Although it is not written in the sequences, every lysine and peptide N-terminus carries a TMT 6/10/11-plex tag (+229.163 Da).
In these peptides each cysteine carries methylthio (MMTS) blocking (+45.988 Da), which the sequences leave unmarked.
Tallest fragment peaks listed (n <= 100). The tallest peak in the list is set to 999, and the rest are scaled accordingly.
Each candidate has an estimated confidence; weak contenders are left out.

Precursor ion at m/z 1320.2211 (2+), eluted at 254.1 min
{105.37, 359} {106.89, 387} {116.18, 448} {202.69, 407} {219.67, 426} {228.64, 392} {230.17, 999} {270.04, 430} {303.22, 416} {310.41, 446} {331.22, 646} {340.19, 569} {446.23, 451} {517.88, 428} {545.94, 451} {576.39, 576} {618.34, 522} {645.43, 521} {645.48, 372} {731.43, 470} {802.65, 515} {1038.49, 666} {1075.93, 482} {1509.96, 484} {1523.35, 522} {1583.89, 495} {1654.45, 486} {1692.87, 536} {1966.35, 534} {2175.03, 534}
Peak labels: 230.17 -> intact tag, 1038.49 -> b7, 331.22 -> b1, 576.39 -> y3, 340.19 -> int PEI, 618.34 -> b3, 731.43 -> b4, 303.22 -> a1
Peptide: TWTLCGTPEYLAPEIILSK
Reliability: very likely
PTMs: only the fixed ones | Calculated monoisotopic mass: 2638.4156 Da | Bond coverage: 5 of 18 | Measured neutral mass: 2638.428 Da | Stretches of unproven order: W2-T3, C5-T7, P8-I16, L17-K19

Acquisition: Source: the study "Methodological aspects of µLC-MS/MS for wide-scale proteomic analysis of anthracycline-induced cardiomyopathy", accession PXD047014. The sample originates from Oryctolagus cuniculus. The sample: strain: New Zealand White; material: left ventricular myocardium; tmt channels: daunorubicin-treated and saline control, 3 animals each. Digest: trypsin. Spectra were recorded on Q Exactive using HCD fragmentation.